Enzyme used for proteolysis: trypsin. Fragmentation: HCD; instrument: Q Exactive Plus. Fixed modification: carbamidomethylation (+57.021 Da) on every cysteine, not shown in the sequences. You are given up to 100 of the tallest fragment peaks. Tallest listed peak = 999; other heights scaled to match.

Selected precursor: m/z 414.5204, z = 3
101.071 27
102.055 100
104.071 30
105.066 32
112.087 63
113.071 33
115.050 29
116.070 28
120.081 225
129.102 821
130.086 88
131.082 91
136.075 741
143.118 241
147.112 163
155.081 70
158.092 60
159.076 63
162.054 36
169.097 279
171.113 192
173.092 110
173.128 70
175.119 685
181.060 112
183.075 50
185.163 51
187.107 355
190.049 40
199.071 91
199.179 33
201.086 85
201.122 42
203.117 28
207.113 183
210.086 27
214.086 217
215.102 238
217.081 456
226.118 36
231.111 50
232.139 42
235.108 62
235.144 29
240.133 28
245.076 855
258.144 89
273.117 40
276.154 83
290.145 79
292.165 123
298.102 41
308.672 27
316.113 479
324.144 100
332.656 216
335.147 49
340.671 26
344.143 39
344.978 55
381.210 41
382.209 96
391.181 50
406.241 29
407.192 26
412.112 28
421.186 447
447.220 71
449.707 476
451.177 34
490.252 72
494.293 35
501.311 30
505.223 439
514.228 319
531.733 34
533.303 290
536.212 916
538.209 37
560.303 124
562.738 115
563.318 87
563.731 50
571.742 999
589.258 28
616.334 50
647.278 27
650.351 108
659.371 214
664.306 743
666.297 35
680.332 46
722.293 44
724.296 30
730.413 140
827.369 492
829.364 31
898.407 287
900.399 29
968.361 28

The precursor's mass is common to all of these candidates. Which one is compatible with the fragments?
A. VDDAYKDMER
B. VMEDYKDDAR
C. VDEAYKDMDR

VDEAYKDMDR, choice C. b and y ions with a match: 4 for A, 2 for B and 13 for C.

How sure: almost certain
Marked peaks: 175.12 = y1, 290.15 = y2, 421.19 = y3, 536.21 = y4, 664.31 = y5, 332.66 = y5^2, 827.37 = y6, 898.41 = y7, 449.71 = y7^2, 514.23 = y8^2, 571.74 = y9^2, 215.10 = b2, 344.14 = b3, 158.09 = y1-NH3, 273.12 = y2-NH3, 647.28 = y5-NH3, 324.14 = y5-NH3^2, 505.22 = y8-H2O^2, 562.74 = y9-H2O^2, 187.11 = a2, 173.09 = internal EA-CO, 183.08 = internal EA-H2O, 201.09 = internal EA, 207.11 = internal AY-CO, 217.08 = internal DE-CO, 235.11 = internal AY, 245.08 = internal DE, 292.17 = internal YK, 298.10 = internal DEA-H2O, 316.11 = internal DEA, 407.19 = internal YKD, 102.06 = immonium E, 112.09 = immonium R-NH3, 136.08 = immonium Y